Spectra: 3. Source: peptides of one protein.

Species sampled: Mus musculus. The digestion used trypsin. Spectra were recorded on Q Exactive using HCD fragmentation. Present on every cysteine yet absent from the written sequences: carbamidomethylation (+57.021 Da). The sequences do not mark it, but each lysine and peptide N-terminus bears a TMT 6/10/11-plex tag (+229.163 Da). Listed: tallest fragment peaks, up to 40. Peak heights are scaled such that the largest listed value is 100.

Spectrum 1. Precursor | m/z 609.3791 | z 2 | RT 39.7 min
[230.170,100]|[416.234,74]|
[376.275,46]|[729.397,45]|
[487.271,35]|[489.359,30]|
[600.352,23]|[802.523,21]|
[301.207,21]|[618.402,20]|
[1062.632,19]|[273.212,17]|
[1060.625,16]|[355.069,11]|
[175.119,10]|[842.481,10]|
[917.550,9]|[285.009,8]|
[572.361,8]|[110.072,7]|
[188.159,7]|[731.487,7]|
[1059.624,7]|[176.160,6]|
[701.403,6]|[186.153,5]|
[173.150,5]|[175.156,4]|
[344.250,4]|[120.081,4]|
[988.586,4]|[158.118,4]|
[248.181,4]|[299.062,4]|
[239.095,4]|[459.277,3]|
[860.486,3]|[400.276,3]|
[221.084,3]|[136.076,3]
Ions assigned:
y1: 376.28
y2: 489.36
y3: 618.40
y4: 731.49
y5: 802.52
y6: 917.55
y6++: 459.28
b1: 301.21
b2: 416.23
b3: 487.27
b4: 600.35
b5: 729.40
b6: 842.48
a1: 273.21
a4: 572.36
a5: 701.40
whole tag: 230.17
Top hit: ADAIEIK
ID confidence: very strong, 99%

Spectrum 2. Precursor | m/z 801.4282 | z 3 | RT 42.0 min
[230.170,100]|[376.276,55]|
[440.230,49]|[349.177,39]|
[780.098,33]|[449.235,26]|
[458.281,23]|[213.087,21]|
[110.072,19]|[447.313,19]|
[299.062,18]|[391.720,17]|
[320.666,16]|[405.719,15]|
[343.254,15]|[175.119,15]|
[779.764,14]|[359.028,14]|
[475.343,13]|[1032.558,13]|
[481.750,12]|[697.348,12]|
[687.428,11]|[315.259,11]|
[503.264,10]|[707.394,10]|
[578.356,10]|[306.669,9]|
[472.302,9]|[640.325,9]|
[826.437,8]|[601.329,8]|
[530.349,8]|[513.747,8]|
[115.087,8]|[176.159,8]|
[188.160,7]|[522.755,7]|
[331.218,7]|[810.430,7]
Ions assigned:
y1: 376.28
y2: 447.31
y3: 578.36
y4: 707.39
y7: 1032.56
b3: 503.26
b4: 640.33
b4++: 320.67
b5: 697.35
b5++: 349.18
b6: 810.43
b6++: 405.72
b7++: 449.24
b8++: 522.76
b7-H2O++: 440.23
b8-H2O++: 513.75
a1: 331.22
int. PD: 213.09
imm. H: 110.07
whole tag: 230.17
Top hit: EGSHGLSM[+15.9949]LGRPDIEMAK
ID confidence: strong, 90%

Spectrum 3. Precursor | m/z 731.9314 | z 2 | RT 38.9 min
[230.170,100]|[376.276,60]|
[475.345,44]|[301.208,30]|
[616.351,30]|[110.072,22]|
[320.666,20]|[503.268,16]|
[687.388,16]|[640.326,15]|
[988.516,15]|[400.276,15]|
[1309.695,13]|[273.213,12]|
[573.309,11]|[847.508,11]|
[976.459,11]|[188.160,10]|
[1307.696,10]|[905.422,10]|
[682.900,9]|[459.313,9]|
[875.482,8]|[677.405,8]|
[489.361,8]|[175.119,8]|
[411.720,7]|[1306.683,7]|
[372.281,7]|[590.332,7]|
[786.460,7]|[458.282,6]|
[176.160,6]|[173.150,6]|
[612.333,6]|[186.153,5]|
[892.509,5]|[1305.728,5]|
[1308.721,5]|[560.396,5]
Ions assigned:
y1: 376.28
y2: 475.35
y4: 677.41
y6: 847.51
b1: 301.21
b2: 400.28
b4: 616.35
b5: 687.39
b6: 786.46
b8: 988.52
a1: 273.21
a2: 372.28
whole tag: 230.17
Top hit: AVTDAVSDVK
ID confidence: very strong, 99%

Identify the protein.
Nebulin (Neb, A0A571BF58).